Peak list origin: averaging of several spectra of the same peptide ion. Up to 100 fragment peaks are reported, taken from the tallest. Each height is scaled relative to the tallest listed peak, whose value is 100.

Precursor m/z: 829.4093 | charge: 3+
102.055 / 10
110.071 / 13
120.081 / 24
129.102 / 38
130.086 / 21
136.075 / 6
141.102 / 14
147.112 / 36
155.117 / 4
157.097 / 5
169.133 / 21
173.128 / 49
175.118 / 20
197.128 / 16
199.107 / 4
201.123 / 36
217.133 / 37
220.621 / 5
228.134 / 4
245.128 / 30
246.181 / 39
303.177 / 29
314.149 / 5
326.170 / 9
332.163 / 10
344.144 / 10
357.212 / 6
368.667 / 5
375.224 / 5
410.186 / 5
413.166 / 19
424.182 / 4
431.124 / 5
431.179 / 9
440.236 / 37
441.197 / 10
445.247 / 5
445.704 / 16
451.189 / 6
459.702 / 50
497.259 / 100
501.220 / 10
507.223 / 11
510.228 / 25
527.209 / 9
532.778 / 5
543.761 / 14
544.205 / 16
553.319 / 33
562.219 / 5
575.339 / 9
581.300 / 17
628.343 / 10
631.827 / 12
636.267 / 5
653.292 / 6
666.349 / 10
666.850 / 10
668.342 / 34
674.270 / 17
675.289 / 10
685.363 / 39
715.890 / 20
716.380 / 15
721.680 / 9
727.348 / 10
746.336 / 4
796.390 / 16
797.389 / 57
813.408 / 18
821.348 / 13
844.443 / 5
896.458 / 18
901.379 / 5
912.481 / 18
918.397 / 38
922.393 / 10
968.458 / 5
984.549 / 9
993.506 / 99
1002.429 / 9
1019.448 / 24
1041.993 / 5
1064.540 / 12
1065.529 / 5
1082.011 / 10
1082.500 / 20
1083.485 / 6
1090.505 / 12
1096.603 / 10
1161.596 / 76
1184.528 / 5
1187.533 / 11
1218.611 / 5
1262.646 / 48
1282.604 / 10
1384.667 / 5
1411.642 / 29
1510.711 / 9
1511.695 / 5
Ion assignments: y1 = 175.118, y3 = 303.177, y4 = 440.236, y4(2+) = 220.621, y5 = 553.319, y6 = 668.342, y7 = 797.389, y8 = 896.458, y9 = 993.506, y9(2+) = 497.259, y10 = 1064.540, y10(2+) = 532.778, y11 = 1161.596, y11(2+) = 581.300, y12 = 1262.646, y12(2+) = 631.827, b2 = 201.123, b4 = 445.247, a2 = 173.128, internal PV-CO = 169.133, internal PV = 197.128, internal TP = 199.107, internal PF-CO = 217.133, internal PF = 245.128, internal SPF-H2O = 314.149, internal PVE = 326.170, internal SPF = 332.163, internal VED = 344.144, internal PVED = 441.197, internal PFFD = 507.223, internal DE[Methyl]M[Oxidation]R = 562.219, E immonium = 102.055, H immonium = 110.071, F immonium = 120.081, y10 M+1 = 1065.529
Peptide call: LSPFFDE[Methyl]M[Oxidation]RATPAPVEDIHGAR
Posterior probability: 60%
Next best: LSPFFD[Methyl]EM[Oxidation]RATPAPVEDIHGAR 30%; LSPFFDEM[Oxidation]R[Methyl]ATPAPVEDIHGAR 10%
These differ only in where the modification sits.

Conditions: Species sampled: Escherichia coli. Method used for fragmentation: HCD.